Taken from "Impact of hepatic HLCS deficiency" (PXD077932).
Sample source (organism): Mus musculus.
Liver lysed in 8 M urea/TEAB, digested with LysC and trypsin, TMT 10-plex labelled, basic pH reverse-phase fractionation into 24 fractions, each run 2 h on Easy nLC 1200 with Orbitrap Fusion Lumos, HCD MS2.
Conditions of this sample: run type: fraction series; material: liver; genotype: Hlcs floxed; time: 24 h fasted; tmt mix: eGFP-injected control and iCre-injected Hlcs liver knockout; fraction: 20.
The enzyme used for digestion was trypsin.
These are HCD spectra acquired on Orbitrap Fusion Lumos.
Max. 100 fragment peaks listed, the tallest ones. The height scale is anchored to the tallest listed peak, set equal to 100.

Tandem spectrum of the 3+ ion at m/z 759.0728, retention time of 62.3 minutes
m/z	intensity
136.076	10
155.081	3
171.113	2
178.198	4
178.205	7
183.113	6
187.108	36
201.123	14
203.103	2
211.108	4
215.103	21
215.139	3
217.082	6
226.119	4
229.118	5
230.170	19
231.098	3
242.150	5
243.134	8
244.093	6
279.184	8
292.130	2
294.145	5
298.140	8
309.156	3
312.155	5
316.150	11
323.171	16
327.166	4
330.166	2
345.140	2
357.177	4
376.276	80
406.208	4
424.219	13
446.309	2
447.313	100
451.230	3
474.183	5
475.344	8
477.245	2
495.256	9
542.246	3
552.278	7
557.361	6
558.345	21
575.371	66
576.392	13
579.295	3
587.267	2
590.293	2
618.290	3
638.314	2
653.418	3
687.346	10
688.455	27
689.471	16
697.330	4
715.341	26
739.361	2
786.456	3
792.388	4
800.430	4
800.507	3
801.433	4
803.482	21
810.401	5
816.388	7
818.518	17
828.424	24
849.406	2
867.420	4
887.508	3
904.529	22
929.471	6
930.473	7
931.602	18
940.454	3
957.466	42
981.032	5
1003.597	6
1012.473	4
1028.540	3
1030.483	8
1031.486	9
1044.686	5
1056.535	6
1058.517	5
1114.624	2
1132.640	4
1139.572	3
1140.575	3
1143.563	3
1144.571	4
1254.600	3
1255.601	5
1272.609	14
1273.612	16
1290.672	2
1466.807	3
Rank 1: DVTPPQTAGYIEVTDLQAK[+229.1629] [confident]
PTMs: a TMT 6/10/11-plex tag on K19
Elemental formula: C98[13C]4H164N23[15N]O34
Theoretical neutral mass: 2274.1946 Da
Matched intensity: 68%
Bonds covered: 15 of 18
Measured neutral mass: 2274.197 Da
Ion assignments: 136.076: immonium Y; 183.113: int(VT-H2O); 187.108: a2+; 201.123: int(VT); 211.108: int(EV-H2O); 215.103: b2+; 215.139: int(IE-CO); 217.082: int(TD); 226.119: int(PQ); 229.118: int(EV); 230.170: intact tag; 242.150: int(LQ); 243.134: int(IE); 292.130: int(AGY); 298.140: b3-H2O+; 309.156: int(PQT-H2O); 312.155: int(EVT-H2O); 316.150: b3+; 323.171: int(PPQ); 327.166: int(PQT); 330.166: int(EVT); 357.177: int(DLQ); 376.276: y1+; 424.219: int(TPPQ); 447.313: y2+; 495.256: int(PPQTA); 552.278: int(PPQTAG); 557.361: y3-H2O+; 558.345: y3-NH3+; 575.371: y3+; 618.290: int(PQTAGY); 638.314: b6+; 688.455: y4+; 739.361: b7+; 786.456: y5-NH3+; 792.388: b8-H2O+; 803.482: y5+; 810.401: b8+; 849.406: b9-H2O+; 867.420: b9+; 887.508: y6-NH3+; 904.529: y6+; 1003.597: y7+; 1012.473: b10-H2O+; 1030.483: b10+; 1031.486: b10+ iso1; 1114.624: y8-H2O+; 1132.640: y8+; 1143.563: b11+; 1144.571: b11+ iso1; 1254.600: b12-H2O+; 1255.601: b12-H2O+ iso1; 1272.609: b12+; 1273.612: b12+ iso1